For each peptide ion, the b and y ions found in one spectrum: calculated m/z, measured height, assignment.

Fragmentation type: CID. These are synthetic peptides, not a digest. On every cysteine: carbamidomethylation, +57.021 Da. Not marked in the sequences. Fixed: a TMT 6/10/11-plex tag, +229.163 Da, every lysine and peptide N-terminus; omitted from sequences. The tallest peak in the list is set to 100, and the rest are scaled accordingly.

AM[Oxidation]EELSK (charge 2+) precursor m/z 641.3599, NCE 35
301.207 52 b1
376.276 55 y1
417.742 2 y5^2
448.243 25 b2
463.308 55 y2
491.260 10 y6^2
576.392 99 y3
577.285 100 b3
705.434 70 y4
706.328 93 b4
819.412 28 b5
834.477 33 y5
906.444 24 b6
981.512 46 y6

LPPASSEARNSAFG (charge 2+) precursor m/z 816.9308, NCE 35
343.254 31 b1
440.307 2 b2
569.825 4 b9^2
597.281 6 y12^2
608.397 5 b4
626.846 2 b10^2
645.807 97 y13^2
651.321 6 y6
670.362 4 b11^2
695.429 2 b5
705.881 7 b12^2
722.358 26 y7
779.415 17 b13^2
782.461 2 b6
851.401 1 y8
911.504 12 b7
938.433 3 y9
982.541 2 b8
1025.465 5 y10
1096.502 5 y11
1193.555 9 y12
1290.607 100 y13

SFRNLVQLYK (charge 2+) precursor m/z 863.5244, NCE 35
317.202 5 b1
376.276 97 y1
464.271 5 b2
473.787 5 b6^2
537.817 14 b7^2
539.339 80 y2
553.842 4 y7^2
594.359 22 b8^2
620.372 29 b3
631.893 12 y8^2
652.423 64 y3
675.890 29 b9^2
705.427 11 y9^2
734.415 24 b4
780.482 72 y4
847.499 29 b5
879.550 35 y5
946.567 46 b6
992.634 31 y6
1074.626 49 b7
1106.677 46 y7
1187.710 58 b8
1262.778 3 y8
1350.773 100 b9
1409.847 9 y9

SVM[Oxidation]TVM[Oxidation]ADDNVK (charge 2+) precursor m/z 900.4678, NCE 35
376.276 40 y1
589.387 100 y3
704.414 60 y4
763.422 20 b5
1037.513 20 y7
1096.522 20 b8
1211.549 40 b9

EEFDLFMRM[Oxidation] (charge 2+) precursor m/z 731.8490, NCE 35
322.154 1 y2
359.213 7 b1
453.195 1 y3
488.255 13 b2
600.263 3 y4
635.324 22 b3
649.326 91 b8^2
713.347 49 y5
750.351 100 b4
828.374 2 y6
863.435 13 b5
975.443 6 y7
1010.503 15 b6
1104.485 4 y8
1141.544 8 b7
1297.645 1 b8

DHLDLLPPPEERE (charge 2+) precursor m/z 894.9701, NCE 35
345.197 31 b1
433.204 8 y3
482.256 8 b2
595.340 8 b3
659.299 12 y5
710.367 46 b4
743.393 4 b11^2
756.352 27 y6
821.444 58 b12^2
823.451 38 b5
853.405 100 y7
936.535 58 b6
966.489 12 y8
1033.588 4 b7
1079.573 38 y9
1194.600 12 y10
1307.684 4 y11
1444.743 19 y12

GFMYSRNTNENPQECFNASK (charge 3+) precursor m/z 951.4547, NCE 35
287.192 3 b1
376.276 21 y1
434.260 11 b2
463.308 33 y2
486.252 6 b6^2
534.345 33 y3
543.274 3 b7^2
565.301 15 b3
593.797 4 b8^2
648.388 42 y4
650.819 18 b9^2
655.324 31 y9^2
712.346 3 y10^2
715.340 79 b10^2
728.364 16 b4
772.362 100 b11^2
776.867 7 y11^2
795.456 39 y5
815.396 11 b5
820.888 17 b12^2
833.888 3 y12^2
884.917 70 b13^2
941.434 10 y14^2
955.487 19 y6
971.497 4 b6
1019.484 6 y15^2
1029.454 31 b15^2
1063.000 14 y16^2
1084.529 43 y7
1085.540 22 b7
1102.988 25 b16^2
1144.532 16 y17^2
1160.010 53 b17^2
1186.588 9 b8
1195.528 31 b18^2
1210.052 15 y18^2
1212.588 9 y8
1239.044 8 b19^2
1283.586 17 y19^2
1300.631 8 b9
1309.641 52 y9
1423.684 21 y10
1429.673 15 b10
1543.716 36 b11
1552.726 2 y11
1666.769 2 y12
1767.817 2 y13
1768.827 3 b13
1881.860 2 y14
1897.870 4 b14